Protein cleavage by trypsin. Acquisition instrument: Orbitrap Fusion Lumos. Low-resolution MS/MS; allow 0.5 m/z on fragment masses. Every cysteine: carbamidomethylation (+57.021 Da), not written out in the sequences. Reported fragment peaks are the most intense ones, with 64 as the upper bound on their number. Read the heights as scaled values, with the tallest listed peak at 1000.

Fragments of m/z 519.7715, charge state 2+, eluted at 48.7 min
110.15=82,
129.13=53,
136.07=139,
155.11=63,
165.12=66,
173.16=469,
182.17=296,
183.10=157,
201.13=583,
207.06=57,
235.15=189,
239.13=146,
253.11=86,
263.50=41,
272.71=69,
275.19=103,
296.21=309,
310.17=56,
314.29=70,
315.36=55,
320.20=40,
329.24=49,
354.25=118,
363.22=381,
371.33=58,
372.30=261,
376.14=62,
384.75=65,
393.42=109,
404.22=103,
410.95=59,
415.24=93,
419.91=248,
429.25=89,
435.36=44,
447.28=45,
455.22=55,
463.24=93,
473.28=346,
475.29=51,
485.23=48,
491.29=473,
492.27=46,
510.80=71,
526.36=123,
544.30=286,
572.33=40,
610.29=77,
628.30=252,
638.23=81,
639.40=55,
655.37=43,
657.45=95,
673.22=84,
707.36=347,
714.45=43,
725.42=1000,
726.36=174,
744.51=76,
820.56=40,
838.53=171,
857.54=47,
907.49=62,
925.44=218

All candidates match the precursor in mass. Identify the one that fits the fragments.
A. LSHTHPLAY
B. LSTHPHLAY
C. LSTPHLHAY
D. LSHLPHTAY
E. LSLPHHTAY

Answer: E
Matched b and y ions: 11 for A, 11 for B, 11 for C, 12 for D and 17 for E.

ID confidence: 0.99
Marked peaks: 182.17 y1, 253.11 y2, 354.25 y3, 491.29 y4, 628.30 y5, 725.42 y6, 363.22 y6++, 838.53 y7, 419.91 y7++, 925.44 y8, 463.24 y8++, 201.13 b2, 314.29 b3, 857.54 b8, 165.12 y1-NH3, 235.15 y2-H2O, 610.29 y5-H2O, 820.56 y7-H2O, 907.49 y8-H2O, 296.21 b3-H2O, 173.16 a2, 657.45 a6, 510.80 prec-H2O++, 110.15 imm. H, 136.07 imm. Y, 492.27 y4 isotope, 726.36 y6 isotope